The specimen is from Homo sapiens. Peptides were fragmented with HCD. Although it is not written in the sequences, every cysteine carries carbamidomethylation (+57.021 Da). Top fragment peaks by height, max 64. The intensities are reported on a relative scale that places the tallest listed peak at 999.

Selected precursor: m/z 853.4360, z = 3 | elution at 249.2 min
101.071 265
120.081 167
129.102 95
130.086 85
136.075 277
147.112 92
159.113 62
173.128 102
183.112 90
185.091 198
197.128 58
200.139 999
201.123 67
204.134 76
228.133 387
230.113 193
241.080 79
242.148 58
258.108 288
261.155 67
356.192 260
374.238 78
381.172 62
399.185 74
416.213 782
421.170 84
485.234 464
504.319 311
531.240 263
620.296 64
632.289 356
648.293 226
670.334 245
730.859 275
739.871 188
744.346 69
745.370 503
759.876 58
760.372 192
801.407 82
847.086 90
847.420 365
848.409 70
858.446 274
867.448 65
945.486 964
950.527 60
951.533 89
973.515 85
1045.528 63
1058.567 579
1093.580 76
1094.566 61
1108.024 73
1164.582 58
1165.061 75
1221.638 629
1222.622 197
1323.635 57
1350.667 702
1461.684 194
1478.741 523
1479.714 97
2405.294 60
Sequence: [+42.0106]-EQFLHRNIQEYLSILTDPDGK, very strong
Modified residues: acetylation on the N-terminus
Theoretical neutral mass: 2557.2813 Da
Explained intensity: 76%
Backbone bonds with an ion: 12 of 20
Source protein: Apolipoprotein B-100 (APOB, P04114)
Position in protein: 4441-4461
Order not shown by the fragments: E1-I8, P18-D19
Ion assignments:
immonium Q 101.071
immonium F 120.081
y1-H2O 129.102
y1-NH3 130.086
immonium Y 136.075
y1 147.112
internal LS-CO 173.128
internal LS-H2O 183.112
internal NI-CO 200.139
internal LS 201.123
y2 204.134
internal NI 228.133
internal QE-CO 230.113
internal IQ 242.148
internal QE 258.108
internal NIQ 356.192
y4-NH3 399.185
y4 416.213
internal QEY 421.170
internal NIQE 485.234
y5 531.240
y6 632.289
y13-H2O++ 730.859
y13++ 739.871
y7 745.370
precursor-H2O+++ 847.420
y8 858.446
y9 945.486
y10 1058.567
y11 1221.638
y12 1350.667
y13 1478.741